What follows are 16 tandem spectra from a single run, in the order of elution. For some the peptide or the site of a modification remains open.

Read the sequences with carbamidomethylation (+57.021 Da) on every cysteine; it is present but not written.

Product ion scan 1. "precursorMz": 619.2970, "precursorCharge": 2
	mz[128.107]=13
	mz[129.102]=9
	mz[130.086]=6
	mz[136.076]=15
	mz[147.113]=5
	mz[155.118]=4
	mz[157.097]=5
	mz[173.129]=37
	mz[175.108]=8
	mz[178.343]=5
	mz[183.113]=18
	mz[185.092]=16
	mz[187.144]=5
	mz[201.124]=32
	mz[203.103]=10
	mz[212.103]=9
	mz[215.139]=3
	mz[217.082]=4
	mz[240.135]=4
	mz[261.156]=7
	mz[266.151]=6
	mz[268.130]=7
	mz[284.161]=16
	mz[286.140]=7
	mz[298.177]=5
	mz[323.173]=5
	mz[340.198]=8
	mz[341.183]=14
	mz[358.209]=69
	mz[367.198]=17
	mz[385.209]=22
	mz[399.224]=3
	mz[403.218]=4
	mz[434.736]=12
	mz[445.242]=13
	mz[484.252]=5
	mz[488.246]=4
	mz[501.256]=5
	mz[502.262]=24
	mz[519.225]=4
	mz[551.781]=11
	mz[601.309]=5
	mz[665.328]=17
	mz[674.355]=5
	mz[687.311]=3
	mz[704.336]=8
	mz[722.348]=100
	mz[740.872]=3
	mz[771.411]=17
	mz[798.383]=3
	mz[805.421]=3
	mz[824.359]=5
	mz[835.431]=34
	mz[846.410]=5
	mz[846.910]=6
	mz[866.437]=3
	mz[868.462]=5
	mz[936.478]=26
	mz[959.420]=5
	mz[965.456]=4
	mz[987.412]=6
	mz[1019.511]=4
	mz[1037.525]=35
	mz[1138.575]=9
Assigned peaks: -
Top hit: no reliable match
Observed mass: 1236.579 Da
Some peaks fit a peptide that may have been co-isolated: VTTTIGYGSPNK (2+, m/z 619.32): y1+ at 147.113, b2+ at 201.124, y2+ at 261.156, y3+ at 358.209, b4+ at 403.218, y4+ at 445.242, y5+ at 502.262, y6+ at 665.328, y7+ at 722.348, y8+ at 835.431, y9+ at 936.478, y10+ at 1037.525, y11+ at 1138.575

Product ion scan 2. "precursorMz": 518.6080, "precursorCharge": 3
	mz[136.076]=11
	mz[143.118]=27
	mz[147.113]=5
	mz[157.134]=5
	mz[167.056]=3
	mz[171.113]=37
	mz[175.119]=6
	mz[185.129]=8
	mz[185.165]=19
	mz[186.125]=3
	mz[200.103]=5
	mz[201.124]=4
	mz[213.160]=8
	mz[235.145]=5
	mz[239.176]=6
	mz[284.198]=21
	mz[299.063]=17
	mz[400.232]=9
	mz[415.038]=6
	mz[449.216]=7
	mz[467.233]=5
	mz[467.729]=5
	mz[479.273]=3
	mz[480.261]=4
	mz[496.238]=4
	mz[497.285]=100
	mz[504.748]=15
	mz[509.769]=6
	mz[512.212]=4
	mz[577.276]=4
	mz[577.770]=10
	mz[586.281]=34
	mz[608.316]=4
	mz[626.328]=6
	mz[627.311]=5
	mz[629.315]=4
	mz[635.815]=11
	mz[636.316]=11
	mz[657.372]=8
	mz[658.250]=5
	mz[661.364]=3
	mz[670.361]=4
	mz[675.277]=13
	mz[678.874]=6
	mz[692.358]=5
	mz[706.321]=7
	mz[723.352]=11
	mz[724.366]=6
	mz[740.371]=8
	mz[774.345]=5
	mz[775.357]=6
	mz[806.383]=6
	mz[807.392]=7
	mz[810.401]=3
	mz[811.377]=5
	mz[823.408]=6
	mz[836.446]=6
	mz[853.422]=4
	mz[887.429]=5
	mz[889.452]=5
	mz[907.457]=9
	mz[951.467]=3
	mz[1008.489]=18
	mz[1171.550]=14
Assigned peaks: -
Top hit: unknown
Observed mass: 1552.802 Da

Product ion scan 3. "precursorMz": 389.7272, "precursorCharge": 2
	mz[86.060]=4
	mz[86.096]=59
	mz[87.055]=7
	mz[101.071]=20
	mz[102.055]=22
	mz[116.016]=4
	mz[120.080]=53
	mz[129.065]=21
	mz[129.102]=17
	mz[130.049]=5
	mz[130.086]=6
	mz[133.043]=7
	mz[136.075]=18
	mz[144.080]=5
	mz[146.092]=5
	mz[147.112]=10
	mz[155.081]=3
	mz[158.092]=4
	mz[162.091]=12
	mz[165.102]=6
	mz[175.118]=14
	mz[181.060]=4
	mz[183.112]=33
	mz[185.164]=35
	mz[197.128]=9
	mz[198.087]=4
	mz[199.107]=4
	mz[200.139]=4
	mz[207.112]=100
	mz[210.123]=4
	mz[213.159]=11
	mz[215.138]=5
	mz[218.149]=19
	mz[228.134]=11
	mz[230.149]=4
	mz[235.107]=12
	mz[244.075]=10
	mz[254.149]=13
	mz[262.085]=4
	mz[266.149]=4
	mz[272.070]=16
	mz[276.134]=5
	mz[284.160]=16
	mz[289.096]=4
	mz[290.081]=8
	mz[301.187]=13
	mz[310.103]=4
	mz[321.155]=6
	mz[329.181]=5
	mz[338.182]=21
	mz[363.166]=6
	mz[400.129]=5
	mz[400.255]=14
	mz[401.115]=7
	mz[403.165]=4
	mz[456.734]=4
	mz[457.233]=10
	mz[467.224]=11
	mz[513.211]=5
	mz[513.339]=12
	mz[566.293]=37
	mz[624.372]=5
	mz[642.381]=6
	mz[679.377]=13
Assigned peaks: imm(L/I) at 86.096, y5+ at 566.293, a2+ at 185.164, y2+ at 218.149, imm(Y) at 136.075, y1-H2O+ at 129.102, y6+ at 679.377, b2+ at 213.159, y1+ at 147.112, imm(N) at 87.055, y1-NH3+ at 130.086, y2-H2O+ at 200.139
Top hit: VINAYAK, probability 0.40; or something else, probability 0.60
Observed mass: 777.440 Da

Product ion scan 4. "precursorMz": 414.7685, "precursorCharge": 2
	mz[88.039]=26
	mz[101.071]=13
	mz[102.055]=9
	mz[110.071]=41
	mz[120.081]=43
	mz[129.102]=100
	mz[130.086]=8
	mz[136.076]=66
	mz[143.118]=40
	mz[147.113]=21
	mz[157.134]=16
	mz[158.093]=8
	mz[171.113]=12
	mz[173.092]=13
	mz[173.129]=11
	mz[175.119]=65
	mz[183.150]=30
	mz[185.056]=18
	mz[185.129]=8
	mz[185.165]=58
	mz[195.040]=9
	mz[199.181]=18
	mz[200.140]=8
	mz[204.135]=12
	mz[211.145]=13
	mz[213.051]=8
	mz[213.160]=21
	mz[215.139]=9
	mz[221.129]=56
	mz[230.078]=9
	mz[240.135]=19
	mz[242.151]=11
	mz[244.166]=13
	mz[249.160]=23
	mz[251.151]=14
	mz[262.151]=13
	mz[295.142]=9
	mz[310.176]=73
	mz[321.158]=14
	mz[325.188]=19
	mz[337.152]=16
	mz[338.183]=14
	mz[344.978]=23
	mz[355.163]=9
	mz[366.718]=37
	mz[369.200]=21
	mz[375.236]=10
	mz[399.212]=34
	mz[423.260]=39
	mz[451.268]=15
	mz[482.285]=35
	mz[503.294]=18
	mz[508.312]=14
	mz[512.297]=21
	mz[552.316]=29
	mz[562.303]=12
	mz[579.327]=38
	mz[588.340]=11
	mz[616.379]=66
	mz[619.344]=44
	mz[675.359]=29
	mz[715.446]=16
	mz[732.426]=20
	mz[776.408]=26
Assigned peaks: y5+ at 616.379, y1+ at 175.119, a2+ at 185.165, b2+ at 213.160, y4+ at 503.294, y6+ at 715.446, imm(Q) at 101.071, y3+ at 375.236, y1-NH3+ at 158.093
Top hit: IVLQSIR, probability 0.90
Intensity explained: 17%
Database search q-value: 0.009
Observed mass: 827.522 Da
Probably co-isolated: IAEKPLNLTYIHSR (4+, m/z 414.49): b2+ at 185.129, y2+ at 262.151, y3+ at 399.212, y4+ at 512.297, y5+ at 675.359, y6+ at 776.408

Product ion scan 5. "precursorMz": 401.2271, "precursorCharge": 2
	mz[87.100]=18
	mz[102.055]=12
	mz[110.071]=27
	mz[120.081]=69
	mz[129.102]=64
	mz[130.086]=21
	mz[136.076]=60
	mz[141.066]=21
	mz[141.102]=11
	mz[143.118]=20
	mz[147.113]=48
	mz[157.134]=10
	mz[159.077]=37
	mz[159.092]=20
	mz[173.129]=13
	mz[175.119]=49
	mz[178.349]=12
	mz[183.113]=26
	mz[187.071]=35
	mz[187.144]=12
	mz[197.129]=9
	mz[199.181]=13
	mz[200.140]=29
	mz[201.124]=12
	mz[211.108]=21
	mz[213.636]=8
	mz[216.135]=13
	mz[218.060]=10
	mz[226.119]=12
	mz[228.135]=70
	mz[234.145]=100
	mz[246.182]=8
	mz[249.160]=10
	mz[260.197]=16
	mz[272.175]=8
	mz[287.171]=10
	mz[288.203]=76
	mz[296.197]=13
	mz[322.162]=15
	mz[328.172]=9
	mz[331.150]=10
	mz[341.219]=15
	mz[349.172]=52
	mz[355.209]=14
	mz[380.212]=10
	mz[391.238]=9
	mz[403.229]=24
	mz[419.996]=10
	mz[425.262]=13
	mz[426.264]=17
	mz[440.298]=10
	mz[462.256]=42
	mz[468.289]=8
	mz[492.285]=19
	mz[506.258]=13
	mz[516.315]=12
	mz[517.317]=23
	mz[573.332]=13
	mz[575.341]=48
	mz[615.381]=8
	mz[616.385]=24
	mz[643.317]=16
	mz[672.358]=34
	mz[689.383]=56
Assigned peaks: y2+ at 288.203, y1+ at 175.119, a2+ at 159.077, b2+ at 187.071, y3+ at 403.229, imm(E) at 102.055, y4+ at 516.315, y5+ at 615.381
Top hit: GEVLDLR, probability 0.80; or something else, probability 0.20
Observed mass: 800.440 Da

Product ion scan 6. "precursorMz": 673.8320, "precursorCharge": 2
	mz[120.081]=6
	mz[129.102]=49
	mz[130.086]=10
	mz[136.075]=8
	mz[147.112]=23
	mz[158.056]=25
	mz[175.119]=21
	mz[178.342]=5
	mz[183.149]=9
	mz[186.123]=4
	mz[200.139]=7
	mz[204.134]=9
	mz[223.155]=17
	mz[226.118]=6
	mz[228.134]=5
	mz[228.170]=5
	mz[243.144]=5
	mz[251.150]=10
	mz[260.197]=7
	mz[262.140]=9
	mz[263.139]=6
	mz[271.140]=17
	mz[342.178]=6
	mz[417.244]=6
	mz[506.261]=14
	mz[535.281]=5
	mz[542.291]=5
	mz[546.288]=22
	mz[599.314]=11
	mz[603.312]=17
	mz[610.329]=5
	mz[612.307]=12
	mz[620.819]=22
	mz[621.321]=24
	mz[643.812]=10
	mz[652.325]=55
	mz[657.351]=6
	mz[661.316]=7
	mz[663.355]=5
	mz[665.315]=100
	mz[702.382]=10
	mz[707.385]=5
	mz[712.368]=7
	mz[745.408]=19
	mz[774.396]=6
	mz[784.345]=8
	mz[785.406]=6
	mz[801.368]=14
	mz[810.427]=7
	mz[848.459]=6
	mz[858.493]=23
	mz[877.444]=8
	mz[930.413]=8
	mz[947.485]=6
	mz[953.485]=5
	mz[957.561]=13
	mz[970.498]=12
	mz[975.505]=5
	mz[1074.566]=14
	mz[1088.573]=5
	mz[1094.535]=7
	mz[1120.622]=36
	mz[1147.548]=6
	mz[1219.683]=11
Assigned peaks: -
Top hit: no peptide assigned
Observed mass: 1345.649 Da

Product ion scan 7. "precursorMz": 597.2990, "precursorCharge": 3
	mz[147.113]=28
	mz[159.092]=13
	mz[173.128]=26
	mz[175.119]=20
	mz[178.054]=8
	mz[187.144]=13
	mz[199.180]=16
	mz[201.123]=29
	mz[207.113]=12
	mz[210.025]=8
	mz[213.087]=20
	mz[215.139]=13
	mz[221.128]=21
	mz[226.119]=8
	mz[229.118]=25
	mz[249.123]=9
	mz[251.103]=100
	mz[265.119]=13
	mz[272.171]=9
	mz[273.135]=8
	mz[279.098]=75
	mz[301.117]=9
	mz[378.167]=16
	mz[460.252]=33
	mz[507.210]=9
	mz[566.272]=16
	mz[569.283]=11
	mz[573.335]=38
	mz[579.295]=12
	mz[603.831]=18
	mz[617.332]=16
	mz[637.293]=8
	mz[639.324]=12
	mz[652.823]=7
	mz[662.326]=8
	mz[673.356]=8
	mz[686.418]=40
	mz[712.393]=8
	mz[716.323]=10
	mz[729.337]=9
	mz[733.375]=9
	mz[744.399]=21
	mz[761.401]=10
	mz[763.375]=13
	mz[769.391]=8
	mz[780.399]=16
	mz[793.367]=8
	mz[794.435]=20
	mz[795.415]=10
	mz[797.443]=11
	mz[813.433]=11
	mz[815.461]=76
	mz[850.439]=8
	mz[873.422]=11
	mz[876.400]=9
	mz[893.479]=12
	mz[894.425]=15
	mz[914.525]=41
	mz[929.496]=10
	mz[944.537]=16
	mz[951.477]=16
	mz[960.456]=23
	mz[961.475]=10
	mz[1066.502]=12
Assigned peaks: -
Top hit: not identified
Observed mass: 1788.875 Da

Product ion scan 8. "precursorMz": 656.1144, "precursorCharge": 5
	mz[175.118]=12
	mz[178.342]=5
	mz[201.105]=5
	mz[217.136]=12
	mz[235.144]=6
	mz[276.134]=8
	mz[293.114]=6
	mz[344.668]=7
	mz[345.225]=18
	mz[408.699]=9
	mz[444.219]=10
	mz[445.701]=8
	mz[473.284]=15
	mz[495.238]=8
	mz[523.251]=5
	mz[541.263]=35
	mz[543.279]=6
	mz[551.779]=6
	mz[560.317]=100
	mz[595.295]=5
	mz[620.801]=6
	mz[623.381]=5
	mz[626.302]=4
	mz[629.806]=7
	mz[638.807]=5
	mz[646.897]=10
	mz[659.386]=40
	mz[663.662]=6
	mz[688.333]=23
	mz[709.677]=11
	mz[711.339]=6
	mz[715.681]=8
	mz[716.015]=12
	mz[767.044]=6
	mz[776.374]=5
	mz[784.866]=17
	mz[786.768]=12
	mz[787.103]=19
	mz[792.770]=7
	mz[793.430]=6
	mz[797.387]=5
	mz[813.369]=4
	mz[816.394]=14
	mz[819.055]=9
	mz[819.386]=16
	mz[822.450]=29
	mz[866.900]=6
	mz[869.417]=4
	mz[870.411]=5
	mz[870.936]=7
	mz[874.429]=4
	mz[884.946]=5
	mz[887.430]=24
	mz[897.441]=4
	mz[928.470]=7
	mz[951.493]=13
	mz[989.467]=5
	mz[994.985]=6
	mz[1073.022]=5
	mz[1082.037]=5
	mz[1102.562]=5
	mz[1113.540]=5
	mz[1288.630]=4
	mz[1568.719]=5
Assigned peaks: -
Top hit: no confident match
Observed mass: 3275.536 Da

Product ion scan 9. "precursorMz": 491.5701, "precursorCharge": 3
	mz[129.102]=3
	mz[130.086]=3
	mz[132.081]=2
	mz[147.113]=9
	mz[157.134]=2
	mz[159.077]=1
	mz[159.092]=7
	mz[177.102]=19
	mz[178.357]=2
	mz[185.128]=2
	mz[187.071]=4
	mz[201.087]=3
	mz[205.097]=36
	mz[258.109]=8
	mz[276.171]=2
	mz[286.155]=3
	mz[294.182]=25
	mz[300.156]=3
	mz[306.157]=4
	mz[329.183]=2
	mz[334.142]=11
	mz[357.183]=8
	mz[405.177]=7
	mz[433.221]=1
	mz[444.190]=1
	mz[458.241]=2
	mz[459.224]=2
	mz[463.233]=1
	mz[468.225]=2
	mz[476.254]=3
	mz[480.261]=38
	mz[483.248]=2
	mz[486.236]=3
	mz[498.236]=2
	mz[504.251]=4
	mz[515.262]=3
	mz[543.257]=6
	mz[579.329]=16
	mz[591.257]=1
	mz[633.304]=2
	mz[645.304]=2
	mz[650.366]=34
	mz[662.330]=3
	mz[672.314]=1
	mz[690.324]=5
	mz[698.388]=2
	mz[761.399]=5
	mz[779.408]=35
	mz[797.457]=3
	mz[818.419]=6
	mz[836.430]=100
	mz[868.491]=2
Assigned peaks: y1+ at 147.113, b3+ at 357.183, imm(W) at 159.092, b2+ at 286.155, y1-NH3+ at 130.086, y1-H2O+ at 129.102, b4+ at 486.236, b4-H2O+ at 468.225, a4+ at 458.241, b5+ at 672.314
Top hit: REAEWKHMEEK, probability 0.60; or something else, probability 0.40
Observed mass: 1471.688 Da
Probably co-isolated: FGEAVWFK (2+, m/z 492.25): b2+ at 205.097, y2+ at 294.182, b3+ at 334.142, b4+ at 405.177, y3+ at 480.261, b5+ at 504.251, y4+ at 579.329, y5+ at 650.366, b6+ at 690.324, y6+ at 779.408, y7+ at 836.430

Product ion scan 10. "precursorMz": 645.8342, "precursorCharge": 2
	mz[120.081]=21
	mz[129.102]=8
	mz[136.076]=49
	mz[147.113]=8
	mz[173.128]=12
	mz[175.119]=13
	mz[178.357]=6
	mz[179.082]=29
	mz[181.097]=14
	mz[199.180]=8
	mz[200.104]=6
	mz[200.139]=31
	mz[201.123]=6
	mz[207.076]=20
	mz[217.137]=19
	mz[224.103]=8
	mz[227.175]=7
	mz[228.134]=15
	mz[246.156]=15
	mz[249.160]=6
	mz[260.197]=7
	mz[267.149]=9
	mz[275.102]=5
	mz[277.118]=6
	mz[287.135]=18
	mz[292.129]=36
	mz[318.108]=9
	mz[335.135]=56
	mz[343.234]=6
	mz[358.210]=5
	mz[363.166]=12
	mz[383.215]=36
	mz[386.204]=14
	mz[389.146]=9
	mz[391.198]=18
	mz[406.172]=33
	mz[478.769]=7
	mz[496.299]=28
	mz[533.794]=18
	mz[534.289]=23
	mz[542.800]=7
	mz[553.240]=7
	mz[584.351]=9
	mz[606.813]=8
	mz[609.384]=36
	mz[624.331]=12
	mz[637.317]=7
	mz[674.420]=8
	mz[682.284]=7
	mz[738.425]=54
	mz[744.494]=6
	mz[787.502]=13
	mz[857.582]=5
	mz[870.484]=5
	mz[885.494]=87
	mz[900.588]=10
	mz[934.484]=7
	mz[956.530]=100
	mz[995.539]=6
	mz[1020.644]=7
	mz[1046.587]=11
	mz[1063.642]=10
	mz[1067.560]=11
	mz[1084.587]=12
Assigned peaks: y3+ at 383.215, imm(F) at 120.081, y2+ at 246.156, y1+ at 175.119, p-NH3++ at 637.317, b2+ at 277.118
Top hit: FEEIFNKHAR, probability 0.60; or something else, probability 0.40
Observed mass: 1289.654 Da

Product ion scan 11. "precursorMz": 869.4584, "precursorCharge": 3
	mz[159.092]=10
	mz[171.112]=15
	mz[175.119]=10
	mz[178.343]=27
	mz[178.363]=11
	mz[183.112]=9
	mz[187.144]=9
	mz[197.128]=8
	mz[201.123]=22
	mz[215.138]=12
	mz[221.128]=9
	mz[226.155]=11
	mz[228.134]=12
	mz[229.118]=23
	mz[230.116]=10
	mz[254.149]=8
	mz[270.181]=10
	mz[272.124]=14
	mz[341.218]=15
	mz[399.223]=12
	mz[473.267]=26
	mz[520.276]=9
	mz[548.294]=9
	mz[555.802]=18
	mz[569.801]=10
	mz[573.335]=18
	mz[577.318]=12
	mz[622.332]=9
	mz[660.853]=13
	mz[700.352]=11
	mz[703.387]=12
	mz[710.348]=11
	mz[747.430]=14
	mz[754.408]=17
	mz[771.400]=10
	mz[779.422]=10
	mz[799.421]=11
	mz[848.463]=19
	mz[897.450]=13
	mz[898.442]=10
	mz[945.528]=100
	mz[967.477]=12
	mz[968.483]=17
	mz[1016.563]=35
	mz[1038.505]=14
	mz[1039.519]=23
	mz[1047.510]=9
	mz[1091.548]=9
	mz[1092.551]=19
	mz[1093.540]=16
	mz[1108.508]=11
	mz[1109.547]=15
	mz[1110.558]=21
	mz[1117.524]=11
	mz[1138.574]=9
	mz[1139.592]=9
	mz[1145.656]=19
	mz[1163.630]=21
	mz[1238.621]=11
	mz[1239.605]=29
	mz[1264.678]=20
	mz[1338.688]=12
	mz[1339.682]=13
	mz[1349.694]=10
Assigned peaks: -
Top hit: unidentified
Observed mass: 2605.353 Da

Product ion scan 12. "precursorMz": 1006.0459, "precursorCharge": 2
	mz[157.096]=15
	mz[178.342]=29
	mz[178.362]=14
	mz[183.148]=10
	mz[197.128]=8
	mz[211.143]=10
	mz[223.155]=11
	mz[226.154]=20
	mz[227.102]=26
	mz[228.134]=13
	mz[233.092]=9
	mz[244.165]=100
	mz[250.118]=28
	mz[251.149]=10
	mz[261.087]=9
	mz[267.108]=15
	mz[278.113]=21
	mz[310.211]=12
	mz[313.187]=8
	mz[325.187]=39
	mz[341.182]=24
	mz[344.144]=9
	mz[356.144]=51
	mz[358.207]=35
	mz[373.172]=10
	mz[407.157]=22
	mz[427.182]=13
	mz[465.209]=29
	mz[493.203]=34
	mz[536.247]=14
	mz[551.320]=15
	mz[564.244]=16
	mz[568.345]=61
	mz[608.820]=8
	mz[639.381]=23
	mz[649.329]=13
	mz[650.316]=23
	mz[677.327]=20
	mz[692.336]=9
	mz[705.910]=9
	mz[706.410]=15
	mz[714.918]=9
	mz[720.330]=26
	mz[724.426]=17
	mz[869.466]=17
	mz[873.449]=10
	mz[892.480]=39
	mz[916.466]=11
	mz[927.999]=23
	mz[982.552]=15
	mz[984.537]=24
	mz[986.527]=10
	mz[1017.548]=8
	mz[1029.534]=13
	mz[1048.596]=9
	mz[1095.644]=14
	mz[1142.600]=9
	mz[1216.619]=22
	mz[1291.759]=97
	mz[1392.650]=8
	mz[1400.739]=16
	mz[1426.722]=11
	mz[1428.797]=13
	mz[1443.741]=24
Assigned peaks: -
Top hit: unknown
Observed mass: 2010.077 Da

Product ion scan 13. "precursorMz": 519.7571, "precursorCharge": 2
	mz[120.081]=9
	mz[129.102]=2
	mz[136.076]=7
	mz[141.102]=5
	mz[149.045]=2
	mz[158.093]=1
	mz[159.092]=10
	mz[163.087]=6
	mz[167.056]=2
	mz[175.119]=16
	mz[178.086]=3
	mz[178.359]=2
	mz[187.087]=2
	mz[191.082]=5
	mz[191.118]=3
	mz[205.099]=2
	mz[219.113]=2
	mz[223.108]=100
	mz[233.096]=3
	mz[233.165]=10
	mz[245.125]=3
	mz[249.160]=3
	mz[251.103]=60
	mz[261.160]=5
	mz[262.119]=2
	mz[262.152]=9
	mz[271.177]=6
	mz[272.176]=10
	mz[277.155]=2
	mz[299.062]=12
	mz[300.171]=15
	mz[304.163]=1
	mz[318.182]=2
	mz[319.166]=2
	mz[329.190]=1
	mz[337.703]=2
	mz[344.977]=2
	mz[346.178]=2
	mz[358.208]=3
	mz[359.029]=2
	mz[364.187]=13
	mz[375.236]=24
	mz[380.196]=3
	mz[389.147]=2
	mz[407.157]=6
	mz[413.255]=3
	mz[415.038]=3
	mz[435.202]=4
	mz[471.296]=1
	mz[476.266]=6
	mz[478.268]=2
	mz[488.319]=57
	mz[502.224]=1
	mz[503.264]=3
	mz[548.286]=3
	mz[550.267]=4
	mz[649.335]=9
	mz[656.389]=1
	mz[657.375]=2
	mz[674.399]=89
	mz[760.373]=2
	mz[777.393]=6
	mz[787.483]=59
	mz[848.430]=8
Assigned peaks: -
Top hit: unknown
Observed mass: 1037.500 Da
Some peaks fit a peptide that may have been co-isolated: SYLWILSR (2+, m/z 519.29): y1+ at 175.119, b2+ at 251.103, y2+ at 262.152, b3+ at 364.187, y3+ at 375.236, y4+ at 488.319, b4+ at 550.267, y5+ at 674.399, y6+ at 787.483

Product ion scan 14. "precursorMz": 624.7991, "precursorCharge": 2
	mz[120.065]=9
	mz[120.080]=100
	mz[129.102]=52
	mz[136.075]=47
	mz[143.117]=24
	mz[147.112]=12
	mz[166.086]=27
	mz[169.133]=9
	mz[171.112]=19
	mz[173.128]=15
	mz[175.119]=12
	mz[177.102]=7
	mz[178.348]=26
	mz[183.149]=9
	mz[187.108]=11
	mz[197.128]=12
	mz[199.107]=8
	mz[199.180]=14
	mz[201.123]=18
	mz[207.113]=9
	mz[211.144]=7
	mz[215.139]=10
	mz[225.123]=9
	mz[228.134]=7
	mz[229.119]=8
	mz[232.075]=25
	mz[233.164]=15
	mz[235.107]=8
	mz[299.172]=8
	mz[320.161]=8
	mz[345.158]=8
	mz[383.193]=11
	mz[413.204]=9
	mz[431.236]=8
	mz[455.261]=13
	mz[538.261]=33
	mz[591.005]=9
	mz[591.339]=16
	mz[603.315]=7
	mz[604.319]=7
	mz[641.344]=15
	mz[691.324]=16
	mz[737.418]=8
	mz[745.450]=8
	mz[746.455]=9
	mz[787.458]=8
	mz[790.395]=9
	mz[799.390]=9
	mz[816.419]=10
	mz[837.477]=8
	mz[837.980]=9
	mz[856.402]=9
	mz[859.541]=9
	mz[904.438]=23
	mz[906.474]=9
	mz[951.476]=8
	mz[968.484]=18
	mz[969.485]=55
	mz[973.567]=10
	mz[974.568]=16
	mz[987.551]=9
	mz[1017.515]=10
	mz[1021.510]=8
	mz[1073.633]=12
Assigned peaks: -
Top hit: no peptide assigned
Observed mass: 1247.584 Da

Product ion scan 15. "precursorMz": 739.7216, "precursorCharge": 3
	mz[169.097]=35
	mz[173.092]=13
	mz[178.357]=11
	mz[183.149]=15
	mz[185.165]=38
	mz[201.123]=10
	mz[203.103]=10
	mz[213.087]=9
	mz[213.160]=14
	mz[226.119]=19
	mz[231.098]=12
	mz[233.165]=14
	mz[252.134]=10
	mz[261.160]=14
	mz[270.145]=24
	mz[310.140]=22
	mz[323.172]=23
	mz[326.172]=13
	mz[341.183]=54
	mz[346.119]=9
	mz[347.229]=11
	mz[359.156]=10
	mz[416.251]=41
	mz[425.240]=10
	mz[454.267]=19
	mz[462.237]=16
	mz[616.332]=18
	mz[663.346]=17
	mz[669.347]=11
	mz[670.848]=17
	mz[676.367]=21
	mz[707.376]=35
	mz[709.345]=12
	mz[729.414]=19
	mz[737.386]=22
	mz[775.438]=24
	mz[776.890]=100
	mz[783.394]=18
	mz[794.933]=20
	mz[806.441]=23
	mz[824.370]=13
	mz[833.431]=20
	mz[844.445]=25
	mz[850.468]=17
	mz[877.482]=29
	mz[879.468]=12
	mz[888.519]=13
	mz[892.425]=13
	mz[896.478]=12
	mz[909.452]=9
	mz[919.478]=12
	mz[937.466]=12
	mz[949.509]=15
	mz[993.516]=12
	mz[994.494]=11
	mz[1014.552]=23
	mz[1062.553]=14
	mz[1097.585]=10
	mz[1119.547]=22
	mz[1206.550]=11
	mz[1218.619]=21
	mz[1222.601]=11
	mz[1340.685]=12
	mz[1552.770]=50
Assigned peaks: -
Top hit: unknown
Observed mass: 2216.143 Da

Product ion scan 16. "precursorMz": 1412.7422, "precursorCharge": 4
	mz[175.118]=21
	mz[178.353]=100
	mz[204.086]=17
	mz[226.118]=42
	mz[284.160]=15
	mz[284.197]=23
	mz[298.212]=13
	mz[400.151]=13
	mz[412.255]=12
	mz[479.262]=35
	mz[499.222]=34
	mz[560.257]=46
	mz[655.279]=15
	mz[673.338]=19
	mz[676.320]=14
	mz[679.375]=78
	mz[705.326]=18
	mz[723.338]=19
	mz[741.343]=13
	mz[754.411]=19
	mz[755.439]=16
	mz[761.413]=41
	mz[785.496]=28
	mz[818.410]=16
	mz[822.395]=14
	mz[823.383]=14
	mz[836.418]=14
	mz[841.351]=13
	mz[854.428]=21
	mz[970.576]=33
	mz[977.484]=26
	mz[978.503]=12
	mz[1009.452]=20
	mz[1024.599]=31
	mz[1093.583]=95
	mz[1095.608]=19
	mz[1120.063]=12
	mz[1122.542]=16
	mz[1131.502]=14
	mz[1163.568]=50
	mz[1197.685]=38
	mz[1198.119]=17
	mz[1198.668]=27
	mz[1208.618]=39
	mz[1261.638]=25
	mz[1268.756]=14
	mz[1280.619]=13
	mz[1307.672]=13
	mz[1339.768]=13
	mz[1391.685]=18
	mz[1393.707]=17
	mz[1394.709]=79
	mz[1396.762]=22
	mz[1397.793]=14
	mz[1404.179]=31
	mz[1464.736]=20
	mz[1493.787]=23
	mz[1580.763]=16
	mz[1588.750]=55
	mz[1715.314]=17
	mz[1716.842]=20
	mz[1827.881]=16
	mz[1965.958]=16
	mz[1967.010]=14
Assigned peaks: -
Top hit: none found
Observed mass: 5646.940 Da

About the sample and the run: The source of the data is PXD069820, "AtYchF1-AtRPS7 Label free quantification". Sample organism: Arabidopsis thaliana. Recorded for this sample: material: whole seedlings; time: 11 days old. Digestion enzyme: trypsin. Spectra from Orbitrap Fusion Lumos, fragmentation method HCD.